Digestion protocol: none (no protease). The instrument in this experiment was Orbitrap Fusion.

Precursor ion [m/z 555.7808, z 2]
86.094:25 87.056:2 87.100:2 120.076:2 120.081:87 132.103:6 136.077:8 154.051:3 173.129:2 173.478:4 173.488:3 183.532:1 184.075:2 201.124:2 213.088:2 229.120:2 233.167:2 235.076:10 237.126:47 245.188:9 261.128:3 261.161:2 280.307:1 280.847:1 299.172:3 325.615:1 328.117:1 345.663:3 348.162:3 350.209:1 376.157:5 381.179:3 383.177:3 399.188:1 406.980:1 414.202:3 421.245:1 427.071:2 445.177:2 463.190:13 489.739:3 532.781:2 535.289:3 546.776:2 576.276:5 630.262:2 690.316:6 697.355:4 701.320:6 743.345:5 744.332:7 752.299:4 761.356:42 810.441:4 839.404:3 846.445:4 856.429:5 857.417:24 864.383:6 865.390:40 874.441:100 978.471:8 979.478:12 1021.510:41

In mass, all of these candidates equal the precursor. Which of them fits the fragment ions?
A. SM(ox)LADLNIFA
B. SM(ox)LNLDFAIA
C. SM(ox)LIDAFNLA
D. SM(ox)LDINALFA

D. b and y ions with a match: 7 for A, 5 for B, 5 for C and 12 for D.

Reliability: 99%
Peak labels:
ion	m/z
b8	874.441
F immonium	120.081
y2	237.126
b7	761.356
b9	1021.510
b8-NH3	857.417
b4	463.190
b2	235.076
b7-NH3	744.332
b6	690.316
b5	576.276
b8-H2O	856.429
int. M(ox)LD	376.157
b7-H2O	743.345
a8	846.445
b8-CH4SO	810.441
b7-CH4SO	697.355
int. INA	299.172
int. M(ox)L	261.128
b3	348.162
y5	535.289
int. DINA	414.202
b4-H2O	445.177
int. LD	229.120
precursor-H2O++	546.776
N immonium	87.056
int. LD-CO	201.124
int. LF	261.161
int. LF-CO	233.167
y4	421.245
y3	350.209
b4-CH4SO	399.188